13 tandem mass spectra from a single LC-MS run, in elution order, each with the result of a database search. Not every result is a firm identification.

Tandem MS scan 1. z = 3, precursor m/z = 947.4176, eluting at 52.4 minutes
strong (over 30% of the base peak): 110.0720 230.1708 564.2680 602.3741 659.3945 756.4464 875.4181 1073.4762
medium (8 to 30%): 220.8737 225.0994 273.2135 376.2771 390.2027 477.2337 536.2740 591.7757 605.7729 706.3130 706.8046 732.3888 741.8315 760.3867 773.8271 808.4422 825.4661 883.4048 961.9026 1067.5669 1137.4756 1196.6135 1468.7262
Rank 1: [TMT6plex]-C[Carbamidomethyl]SSPVDM[Oxidation]DHSNAEGGQS[Phospho]PGPEK[TMT6plex]
Confidence: 0.99
Could also be: nothing close
Modified residues: a TMT 6/10/11-plex tag on the N-terminus, carbamidomethylation on C1, oxidation on M7, phosphorylation on S17 and a TMT 6/10/11-plex tag on K22 | Calculated mass: 2839.2196 Da | Explained intensity: 83% | Cleavages seen: 11 of 21 | Observed mass: 2839.231 Da | Order not shown by the fragments: P4-V5, M7-D8, H9-A12, E13-S17, P20-E21
Peak labels: [(110.07, "Imm-H"), (225.10, "HS internal"), (230.17, "intact tag"), (376.28, "y1+"), (390.20, "b1+"), (477.23, "b2+"), (536.27, "a3+"), (564.27, "b3+"), (602.37, "y3+"), (659.39, "y4+"), (732.39, "a5+"), (756.45, "y5+"), (760.39, "b5+"), (773.83, "b12++"), (825.47, "y6-H3PO4+"), (875.42, "b6+"), (1067.57, "y9-H3PO4+"), (1073.48, "b8-CH4SO+"), (1137.48, "b8+"), (1196.61, "y10-H3PO4+"), (1468.73, "y13-H3PO4+")]

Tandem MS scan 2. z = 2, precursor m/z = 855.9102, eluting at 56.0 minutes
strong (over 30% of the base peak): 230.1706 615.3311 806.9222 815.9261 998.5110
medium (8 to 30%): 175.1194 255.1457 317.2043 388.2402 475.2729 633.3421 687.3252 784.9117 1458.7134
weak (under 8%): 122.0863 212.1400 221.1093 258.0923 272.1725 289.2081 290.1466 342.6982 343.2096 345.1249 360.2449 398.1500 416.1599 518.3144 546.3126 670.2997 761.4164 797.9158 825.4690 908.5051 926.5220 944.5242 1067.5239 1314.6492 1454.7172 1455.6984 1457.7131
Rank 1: [TMT6plex]-SASAS[Phospho]PLTPC[Carbamidomethyl]SAPR
Confidence: 0.95
Could also be: nothing close
Modified residues: a TMT 6/10/11-plex tag on the N-terminus, phosphorylation on S5 and carbamidomethylation on C10 | Calculated mass: 1709.8011 Da | Explained intensity: 65% | Cleavages seen: 9 of 13 | Observed mass: 1709.806 Da | Order not shown by the fragments: P6-T8, P9-S11
Peak labels: [(175.12, "y1+"), (230.17, "intact tag"), (255.15, "y2-NH3+"), (258.09, "PC[Carbamidomethyl] internal"), (272.17, "y2+"), (289.21, "a1+"), (317.20, "b1+"), (343.21, "y3+"), (345.12, "PC[Carbamidomethyl]S internal"), (360.24, "a2+"), (388.24, "b2+"), (416.16, "PC[Carbamidomethyl]SA internal"), (475.27, "b3+"), (518.31, "a4+"), (546.31, "b4+"), (615.33, "b5-H3PO4+"), (670.30, "y6-NH3+"), (687.33, "y6+"), (806.92, "parent-H3PO4++"), (825.47, "b7-H3PO4+"), (926.52, "b8-H3PO4+"), (998.51, "y9+"), (1067.52, "y10-H3PO4+")]

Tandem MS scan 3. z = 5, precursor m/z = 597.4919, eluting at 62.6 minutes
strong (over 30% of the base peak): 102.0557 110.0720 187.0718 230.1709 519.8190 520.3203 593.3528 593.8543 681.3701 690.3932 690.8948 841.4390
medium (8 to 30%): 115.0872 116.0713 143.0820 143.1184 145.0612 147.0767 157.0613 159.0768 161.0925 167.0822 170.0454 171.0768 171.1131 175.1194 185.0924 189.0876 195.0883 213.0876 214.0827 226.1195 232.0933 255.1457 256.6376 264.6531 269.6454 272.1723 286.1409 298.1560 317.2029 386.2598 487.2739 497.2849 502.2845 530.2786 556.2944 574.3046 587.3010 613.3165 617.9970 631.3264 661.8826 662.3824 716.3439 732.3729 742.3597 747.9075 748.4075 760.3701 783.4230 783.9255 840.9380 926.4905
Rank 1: [TMT6plex]-ST[Phospho]SSGETSSGLDADGHFK[TMT6plex]PSPQPR
Confidence: 0.45
Could also be: [TMT6plex]-STS[Phospho]SGETSSGLDADGHFK[TMT6plex]PSPQPR - 0.35; [TMT6plex]-STSS[Phospho]GETSSGLDADGHFK[TMT6plex]PSPQPR - 0.15
Positional isomers that this scan does not fully resolve.
Observed mass: 2982.423 Da
Peak labels, assuming the first: [(102.06, "Imm-E"), (110.07, "Imm-H"), (175.12, "y1+"), (214.08, "SSG-H2O internal"), (230.17, "intact tag"), (232.09, "SSG internal"), (255.15, "y2-NH3+"), (272.17, "y2+"), (286.14, "GLD internal"), (317.20, "b1+"), (487.27, "b3-H3PO4+"), (497.28, "y4+"), (519.82, "y7++"), (520.32, "y7++ M+1"), (574.30, "b4-H3PO4+"), (593.35, "y8++"), (593.85, "y8++ M+1"), (631.33, "b5-H3PO4+"), (661.88, "y9++"), (681.37, "y6+"), (690.39, "y10++"), (690.89, "y10++ M+1"), (747.91, "y11++"), (748.41, "y11++ M+1"), (760.37, "b6-H3PO4+"), (783.42, "y12++"), (783.93, "y12++ M+1"), (840.94, "y13++")]

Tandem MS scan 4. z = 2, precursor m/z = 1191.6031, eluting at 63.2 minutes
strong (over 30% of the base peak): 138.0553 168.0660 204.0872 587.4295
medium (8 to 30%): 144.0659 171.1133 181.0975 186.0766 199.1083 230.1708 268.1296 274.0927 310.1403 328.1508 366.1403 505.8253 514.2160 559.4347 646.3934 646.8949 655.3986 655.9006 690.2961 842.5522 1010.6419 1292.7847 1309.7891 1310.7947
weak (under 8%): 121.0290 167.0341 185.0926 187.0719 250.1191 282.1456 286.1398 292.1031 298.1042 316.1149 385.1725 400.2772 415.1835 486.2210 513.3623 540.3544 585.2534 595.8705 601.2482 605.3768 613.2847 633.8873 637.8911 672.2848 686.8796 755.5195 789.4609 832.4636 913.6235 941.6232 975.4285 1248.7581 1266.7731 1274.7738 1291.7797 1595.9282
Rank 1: [TMT6plex]-K[TMT6plex]PASVS[Phospho]PTTPTSPTEGEAS
Confidence: 0.90
Could also be: nothing close
Modified residues: a TMT 6/10/11-plex tag on the N-terminus, a TMT 6/10/11-plex tag on K1 and phosphorylation on S6 | Calculated mass: 2381.1769 Da | Explained intensity: 42% | Cleavages seen: 6 of 18 | Observed mass: 2381.192 Da | Order not shown by the fragments: P2-A3, S6-T9, P10-S12, P13-S19
Peak labels: [(230.17, "intact tag"), (268.13, "PTS-H2O internal"), (286.14, "PTS internal"), (298.10, "EGE-H2O internal"), (310.14, "PTE-H2O internal"), (316.11, "EGE internal"), (328.15, "PTE internal"), (385.17, "PTEG internal"), (415.18, "SPTE internal"), (514.22, "PTEGE internal"), (559.43, "a1+"), (585.25, "PTEGEA internal"), (587.43, "b1+"), (613.28, "PTSPTE internal"), (655.40, "b9-H3PO4++"), (655.90, "b9-H3PO4++ M+1"), (672.28, "y7-H2O+"), (690.30, "y7+"), (755.52, "b3+"), (842.55, "b4+"), (913.62, "a5+"), (941.62, "b5+"), (975.43, "y10+"), (1010.64, "b6-H3PO4+"), (1309.79, "b9-H3PO4+"), (1310.79, "b9-H3PO4+ M+1")]

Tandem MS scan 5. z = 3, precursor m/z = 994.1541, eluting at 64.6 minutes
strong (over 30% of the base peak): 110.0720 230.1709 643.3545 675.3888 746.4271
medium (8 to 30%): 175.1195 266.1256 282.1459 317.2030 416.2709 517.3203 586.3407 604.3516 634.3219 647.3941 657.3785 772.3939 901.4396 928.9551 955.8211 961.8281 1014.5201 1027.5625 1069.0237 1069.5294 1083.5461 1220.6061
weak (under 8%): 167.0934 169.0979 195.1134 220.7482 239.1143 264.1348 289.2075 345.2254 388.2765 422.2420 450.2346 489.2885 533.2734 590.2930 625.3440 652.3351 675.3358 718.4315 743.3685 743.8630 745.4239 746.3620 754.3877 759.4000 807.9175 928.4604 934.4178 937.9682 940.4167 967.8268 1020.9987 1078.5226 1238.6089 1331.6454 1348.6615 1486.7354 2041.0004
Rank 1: [TMT6plex]-SVTSAAPPSPATTHQHS[Phospho]LEEPSNGIR
Confidence: 0.99
Could also be: nothing close
Modified residues: a TMT 6/10/11-plex tag on the N-terminus and phosphorylation on S17 | Calculated mass: 2979.4290 Da | Explained intensity: 82% | Cleavages seen: 13 of 25 | Observed mass: 2979.440 Da | Order not shown by the fragments: P7-S9, P10-S17, P21-N23, G24-I25
Peak labels: [(110.07, "Imm-H"), (169.10, "AP internal"), (175.12, "y1+"), (195.11, "PP internal"), (230.17, "intact tag"), (239.11, "TH internal"), (264.13, "PPS-H2O internal"), (266.13, "HQ internal"), (282.15, "PPS internal"), (289.21, "a1+"), (317.20, "b1+"), (345.23, "y3+"), (388.28, "a2+"), (416.27, "b2+"), (450.23, "PPSPA internal"), (517.32, "b3+"), (586.34, "b4-H2O+"), (604.35, "b4+"), (625.34, "y6-H2O+"), (643.35, "y6+"), (647.39, "a5+"), (657.38, "b5-H2O+"), (675.39, "b5+"), (718.43, "a6+"), (743.37, "y13-H3PO4++"), (746.43, "b6+"), (754.39, "y7-H2O+"), (772.39, "y7+"), (901.44, "y8+"), (928.46, "y17-H3PO4++"), (928.96, "y17-H3PO4++ M+1"), (1014.52, "y9+"), (1027.56, "b9+"), (1069.02, "y20-H3PO4++"), (1069.53, "y20-H3PO4++ M+1"), (1083.55, "y10-H3PO4+"), (1220.61, "y11-H3PO4+"), (1348.66, "y12-H3PO4+")]

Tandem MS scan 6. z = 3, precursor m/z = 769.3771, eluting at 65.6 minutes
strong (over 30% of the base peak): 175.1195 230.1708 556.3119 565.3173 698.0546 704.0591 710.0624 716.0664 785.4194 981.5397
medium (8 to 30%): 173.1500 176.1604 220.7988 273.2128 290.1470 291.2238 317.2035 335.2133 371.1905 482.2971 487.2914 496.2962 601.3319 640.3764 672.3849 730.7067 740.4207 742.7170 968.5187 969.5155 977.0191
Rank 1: [TMT6plex]-TS[Phospho]SK[TMT6plex]ESS[Phospho]PVPSPTLDR
Confidence: 0.25
Could also be: [TMT6plex]-TSSK[TMT6plex]ES[Phospho]S[Phospho]PVPSPTLDR - 0.20; [TMT6plex]-TSS[Phospho]K[TMT6plex]ESS[Phospho]PVPSPTLDR - 0.15; [TMT6plex]-T[Phospho]SSK[TMT6plex]ESS[Phospho]PVPSPTLDR - 0.15
Positional isomers that this scan does not fully resolve.
Observed mass: 2305.109 Da
Peak labels, assuming the first: [(175.12, "y1+"), (230.17, "intact tag"), (290.15, "y2+"), (487.29, "b5-H3PO4++"), (601.33, "y5+"), (785.42, "y7+"), (981.54, "y9+")]

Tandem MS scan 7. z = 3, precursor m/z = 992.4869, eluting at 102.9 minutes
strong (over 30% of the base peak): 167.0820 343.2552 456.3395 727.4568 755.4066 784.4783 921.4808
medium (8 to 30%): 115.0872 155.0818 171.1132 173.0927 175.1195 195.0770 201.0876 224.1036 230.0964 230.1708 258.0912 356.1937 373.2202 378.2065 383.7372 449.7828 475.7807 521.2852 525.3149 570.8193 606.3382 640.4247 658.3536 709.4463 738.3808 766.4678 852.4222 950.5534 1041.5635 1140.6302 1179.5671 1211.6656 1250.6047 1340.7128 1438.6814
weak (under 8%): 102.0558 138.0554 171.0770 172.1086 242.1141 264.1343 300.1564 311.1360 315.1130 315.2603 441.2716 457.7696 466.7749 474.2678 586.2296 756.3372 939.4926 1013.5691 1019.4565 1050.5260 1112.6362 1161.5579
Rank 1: [TMT6plex]-LLPSSGPC[Carbamidomethyl]VAEVSTAEEPS[Phospho]PPSTPTR
Confidence: 0.99
Could also be: nothing close
Modified residues: a TMT 6/10/11-plex tag on the N-terminus, carbamidomethylation on C8 and phosphorylation on S19 | Calculated mass: 2974.4198 Da | Explained intensity: 75% | Cleavages seen: 15 of 25 | Observed mass: 2974.439 Da | Order not shown by the fragments: P3-S4, P7-C8, V12-E17, P18-S19, P21-S22, P24-T25
Peak labels: [(102.06, "Imm-E"), (155.08, "GP internal"), (171.11, "VA internal"), (173.09, "TA internal"), (175.12, "y1+"), (201.09, "AE internal"), (224.10, "SGP-H2O internal"), (230.10, "PC[Carbamidomethyl]-CO internal"), (230.17, "intact tag"), (242.11, "SGP internal"), (258.09, "PC[Carbamidomethyl] internal"), (300.16, "VAE internal"), (315.11, "GPC[Carbamidomethyl] internal"), (315.26, "a1+"), (343.26, "b1+"), (356.19, "y3-NH3+"), (373.22, "y3+"), (378.21, "y7++"), (456.34, "b2+"), (474.27, "y4+"), (586.23, "PSSGPC[Carbamidomethyl] internal"), (640.42, "b4+"), (658.35, "y6+"), (709.45, "b5-H2O+"), (727.46, "b5+"), (738.38, "y7-NH3+"), (755.41, "y7+"), (766.47, "b6-H2O+"), (784.48, "b6+"), (921.48, "y9-H3PO4+"), (1013.57, "a8+"), (1019.46, "y9+"), (1041.56, "b8+"), (1050.53, "y10-H3PO4+"), (1112.64, "a9+"), (1140.63, "b9+"), (1179.57, "y11-H3PO4+"), (1211.67, "b10+"), (1250.60, "y12-H3PO4+"), (1340.71, "b11+"), (1438.68, "y14-H3PO4+")]

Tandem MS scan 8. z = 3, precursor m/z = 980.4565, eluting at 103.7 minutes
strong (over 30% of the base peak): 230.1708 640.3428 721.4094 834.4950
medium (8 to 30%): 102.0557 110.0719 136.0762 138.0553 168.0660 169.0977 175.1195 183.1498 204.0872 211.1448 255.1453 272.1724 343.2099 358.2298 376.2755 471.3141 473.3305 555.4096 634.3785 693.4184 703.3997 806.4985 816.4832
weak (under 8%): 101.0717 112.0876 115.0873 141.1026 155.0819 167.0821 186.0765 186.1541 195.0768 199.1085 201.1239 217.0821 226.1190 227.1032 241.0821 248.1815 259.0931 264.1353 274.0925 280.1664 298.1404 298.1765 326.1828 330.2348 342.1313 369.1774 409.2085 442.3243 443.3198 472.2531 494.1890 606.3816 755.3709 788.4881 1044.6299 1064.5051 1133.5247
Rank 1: [TMT6plex]-GAIYSIPISEDGGGGSST[Phospho]PEDPAEAPR
Confidence: 0.85
Could also be: nothing close
Modified residues: a TMT 6/10/11-plex tag on the N-terminus and phosphorylation on T18 | Calculated mass: 2938.3436 Da | Explained intensity: 77% | Cleavages seen: 12 of 26 | Observed mass: 2938.348 Da | Order not shown by the fragments: G1-A2, P7-I8, S9-E20, P22-A23
Peak labels: [(102.06, "Imm-E"), (112.09, "Imm-R-NH3"), (136.08, "Imm-Y"), (141.10, "PA-CO internal"), (169.10, "PA internal"), (175.12, "y1+"), (183.15, "IP-CO internal"), (199.11, "PE-CO internal"), (201.12, "SI internal"), (211.14, "IP internal"), (217.08, "SE internal"), (227.10, "PE internal"), (230.17, "intact tag"), (255.15, "y2-NH3+"), (272.17, "y2+"), (280.17, "SIP-H2O internal"), (298.14, "PAE internal"), (298.18, "SIP internal"), (326.18, "y3-NH3+"), (330.23, "a2+"), (342.13, "PED internal"), (343.21, "y3+"), (358.23, "b2+"), (369.18, "PAEA internal"), (443.32, "a3+"), (471.31, "b3+"), (472.25, "y4+"), (606.38, "a4+"), (634.38, "b4+"), (640.34, "y6+"), (693.42, "a5+"), (703.40, "b5-H2O+"), (721.41, "b5+"), (755.37, "y7+"), (806.50, "a6+"), (816.48, "b6-H2O+"), (834.50, "b6+"), (1044.63, "b8+"), (1064.51, "y10-H3PO4+")]

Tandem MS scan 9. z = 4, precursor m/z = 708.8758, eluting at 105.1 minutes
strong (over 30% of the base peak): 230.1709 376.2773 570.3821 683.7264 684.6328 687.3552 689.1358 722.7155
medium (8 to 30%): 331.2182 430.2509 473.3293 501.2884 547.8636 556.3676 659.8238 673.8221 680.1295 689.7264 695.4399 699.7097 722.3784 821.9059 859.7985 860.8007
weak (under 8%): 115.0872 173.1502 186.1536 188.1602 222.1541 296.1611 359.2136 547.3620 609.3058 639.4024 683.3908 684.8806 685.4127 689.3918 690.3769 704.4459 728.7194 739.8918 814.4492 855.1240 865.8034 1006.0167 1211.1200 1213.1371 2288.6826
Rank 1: [TMT6plex]-EAAADTSGREEPPTPK[TMT6plex]S[Phospho]PPK[TMT6plex]
Confidence: 0.80
Could also be: [TMT6plex]-EAAADTSGREEPPT[Phospho]PK[TMT6plex]SPPK[TMT6plex] - 0.15
Positional isomers that this scan does not fully resolve.
Observed mass: 2831.474 Da
Peak labels, assuming the first: [(230.17, "intact tag"), (296.16, "PPT internal"), (331.22, "a1+"), (359.21, "b1+"), (376.28, "y1+"), (430.25, "b2+"), (473.33, "y2+"), (501.29, "b3+"), (547.36, "y6-H3PO4++"), (556.37, "TPK[TMT6plex] internal"), (570.38, "y3+"), (609.31, "b10++"), (639.40, "y4-H3PO4+"), (673.82, "b11++"), (687.36, "b5+")]

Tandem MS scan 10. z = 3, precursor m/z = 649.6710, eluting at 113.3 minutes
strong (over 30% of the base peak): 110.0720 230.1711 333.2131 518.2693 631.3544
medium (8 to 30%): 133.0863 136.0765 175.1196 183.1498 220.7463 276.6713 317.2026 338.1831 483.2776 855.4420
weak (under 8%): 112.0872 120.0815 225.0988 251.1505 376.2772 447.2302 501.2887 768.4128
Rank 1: [TMT6plex]-SPSPIS[Phospho]TLSHLAGSAGR
Confidence: 0.45
Could also be: [TMT6plex]-SPSPIST[Phospho]LSHLAGSAGR - 0.25; [TMT6plex]-SPS[Phospho]PISTLSHLAGSAGR - 0.20
Positional isomers that this scan does not fully resolve.
Observed mass: 1945.991 Da
Peak labels, assuming the first: [(110.07, "Imm-H"), (112.09, "Imm-R-NH3"), (175.12, "y1+"), (225.10, "SH internal"), (230.17, "intact tag"), (251.15, "HL internal"), (317.20, "b1+"), (338.18, "LSH internal"), (447.23, "y5+"), (483.28, "b3-H2O+"), (501.29, "b3+"), (518.27, "y6+"), (631.35, "y7+"), (768.41, "y8+"), (855.44, "y9+")]

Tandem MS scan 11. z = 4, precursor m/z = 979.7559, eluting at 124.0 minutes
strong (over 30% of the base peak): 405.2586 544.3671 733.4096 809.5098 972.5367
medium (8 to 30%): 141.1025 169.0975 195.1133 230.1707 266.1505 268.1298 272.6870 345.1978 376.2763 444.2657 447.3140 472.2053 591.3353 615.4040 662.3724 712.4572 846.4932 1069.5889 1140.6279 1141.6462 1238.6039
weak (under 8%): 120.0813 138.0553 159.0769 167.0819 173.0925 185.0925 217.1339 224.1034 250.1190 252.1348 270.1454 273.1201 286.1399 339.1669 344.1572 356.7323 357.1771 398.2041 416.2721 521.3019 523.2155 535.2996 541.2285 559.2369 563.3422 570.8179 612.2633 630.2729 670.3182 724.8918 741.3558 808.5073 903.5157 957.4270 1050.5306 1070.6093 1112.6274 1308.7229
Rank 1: [TMT6plex]-DVFAALGS[Phospho]PAPATGASGQASELAPSTADSAVPPAPAK[TMT6plex]
Confidence: 0.90
Could also be: nothing close
Modified residues: a TMT 6/10/11-plex tag on the N-terminus, phosphorylation on S8 and a TMT 6/10/11-plex tag on K37 | Calculated mass: 3914.9709 Da | Explained intensity: 88% | Cleavages seen: 14 of 36 | Observed mass: 3914.994 Da | Order not shown by the fragments: S8-A10, P11-V31
Peak labels: [(120.08, "Imm-F"), (141.10, "PA-CO internal"), (159.08, "TG internal"), (167.08, "PS-H2O internal"), (169.10, "PA internal"), (173.09, "AT internal"), (185.09, "PS internal"), (195.11, "PP internal"), (230.17, "intact tag"), (252.13, "PAT-H2O internal"), (266.15, "PAP internal"), (268.13, "PST-H2O internal"), (270.15, "PAT internal"), (272.69, "y3++"), (273.12, "SGQ internal"), (286.14, "PST internal"), (344.16, "ASGQ internal"), (345.20, "b1+"), (356.73, "y5++"), (357.18, "APST internal"), (376.28, "y1+"), (398.20, "PATGA internal"), (405.26, "y6++"), (416.27, "a2+"), (444.27, "b2+"), (447.31, "y2+"), (472.21, "PSTAD internal"), (544.37, "y3+"), (559.24, "PSTADS internal"), (563.34, "a3+"), (591.34, "b3+"), (615.40, "y4+"), (662.37, "b4+"), (712.46, "y5+"), (733.41, "b5+"), (809.51, "y6+"), (846.49, "b6+"), (903.52, "b7+"), (972.54, "b8-H3PO4+"), (1069.59, "b9-H3PO4+"), (1140.63, "b10-H3PO4+"), (1238.60, "b10+"), (1308.72, "b12-H3PO4+")]

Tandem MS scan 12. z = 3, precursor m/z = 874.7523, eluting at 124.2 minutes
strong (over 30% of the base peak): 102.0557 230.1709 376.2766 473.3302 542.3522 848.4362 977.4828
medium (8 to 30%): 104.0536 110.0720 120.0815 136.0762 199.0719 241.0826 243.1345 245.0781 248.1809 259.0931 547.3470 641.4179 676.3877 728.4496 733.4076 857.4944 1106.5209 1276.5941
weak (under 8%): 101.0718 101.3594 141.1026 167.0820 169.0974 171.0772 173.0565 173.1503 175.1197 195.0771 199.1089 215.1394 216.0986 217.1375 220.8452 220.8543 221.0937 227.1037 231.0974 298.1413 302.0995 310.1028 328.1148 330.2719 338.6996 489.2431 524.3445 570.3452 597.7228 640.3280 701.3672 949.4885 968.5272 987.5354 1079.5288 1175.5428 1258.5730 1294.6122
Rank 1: [TMT6plex]-FGLEGDEESTMLEESVS[Phospho]PK[TMT6plex]
Confidence: 0.99
Could also be: nothing close
Modified residues: a TMT 6/10/11-plex tag on the N-terminus, phosphorylation on S17 and a TMT 6/10/11-plex tag on K19 | Calculated mass: 2621.2225 Da | Explained intensity: 78% | Cleavages seen: 10 of 18 | Observed mass: 2621.235 Da | Order not shown by the fragments: F1-L3, S9-T10, M11-V16
Peak labels: [(102.06, "Imm-E"), (104.05, "Imm-M"), (120.08, "Imm-F"), (173.06, "GD internal"), (215.14, "LE-CO internal"), (230.17, "intact tag"), (231.10, "EE-CO internal"), (241.08, "EE-H2O internal"), (243.13, "LE internal"), (245.08, "DE internal"), (259.09, "EE internal"), (302.10, "EGD internal"), (376.28, "y1+"), (473.33, "y2+"), (542.35, "y3-H3PO4+"), (547.35, "b3+"), (640.33, "y3+"), (641.42, "y4-H3PO4+"), (676.39, "b4+"), (728.45, "y5-H3PO4+"), (733.41, "b5+"), (848.44, "b6+"), (857.49, "y6-H3PO4+"), (949.49, "a7+"), (977.48, "b7+"), (1106.52, "b8+"), (1175.54, "b9-H2O+"), (1276.59, "b10-H2O+"), (1294.61, "b10+")]

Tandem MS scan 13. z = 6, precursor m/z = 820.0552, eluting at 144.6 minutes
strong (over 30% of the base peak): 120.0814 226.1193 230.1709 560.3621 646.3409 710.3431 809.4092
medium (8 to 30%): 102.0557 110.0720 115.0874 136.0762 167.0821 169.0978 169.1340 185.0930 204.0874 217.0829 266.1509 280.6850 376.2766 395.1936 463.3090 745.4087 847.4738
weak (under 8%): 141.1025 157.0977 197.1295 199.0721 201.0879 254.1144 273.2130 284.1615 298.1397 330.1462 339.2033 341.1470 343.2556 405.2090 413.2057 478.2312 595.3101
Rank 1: [TMT6plex]-FAM[Oxidation]DVPVSELAETDENSDPQIIS[Phospho]PYENVPSSSFFSAEPSK[TMT6plex]
Confidence: 0.15
Could also be: [TMT6plex]-FAM[Oxidation]DVPVSELAETDENSDPQIISPY[Phospho]ENVPSSSFFSAEPSK[TMT6plex] - 0.10; [TMT6plex]-FAM[Oxidation]DVPVS[Phospho]ELAETDENSDPQIISPYENVPSSSFFSAEPSK[TMT6plex] - 0.10; [TMT6plex]-FAM[Oxidation]DVPVSELAETDENSDPQIISPYENVPSSS[Phospho]FFSAEPSK[TMT6plex] - 0.05
Positional isomers that this scan does not fully resolve.
Observed mass: 4914.288 Da
Peak labels, assuming the first: [(102.06, "Imm-E"), (120.08, "Imm-F"), (136.08, "Imm-Y"), (157.10, "PS-CO internal"), (167.08, "PS-H2O internal"), (169.13, "VP-CO internal"), (185.09, "PS internal"), (197.13, "VP internal"), (199.07, "SE-H2O internal"), (201.09, "AE internal"), (217.08, "SE internal"), (226.12, "PQ internal"), (230.17, "intact tag"), (266.15, "PVS-H2O internal"), (280.69, "y3++"), (284.16, "PVS internal"), (298.14, "AEP internal"), (339.20, "PQI internal"), (341.15, "DPQ internal"), (376.28, "y1+"), (413.21, "PVSE internal"), (463.31, "y2+"), (560.36, "y3+"), (595.31, "b3+"), (646.34, "b4-CH4SO+"), (710.34, "b4+"), (745.41, "b5-CH4SO+"), (809.41, "b5+"), (847.47, "y6+")]

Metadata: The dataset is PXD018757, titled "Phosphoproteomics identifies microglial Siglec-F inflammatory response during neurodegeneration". The sample is from Mus musculus. The protein sample was treated with trypsin for digestion. The fragments were produced by HCD.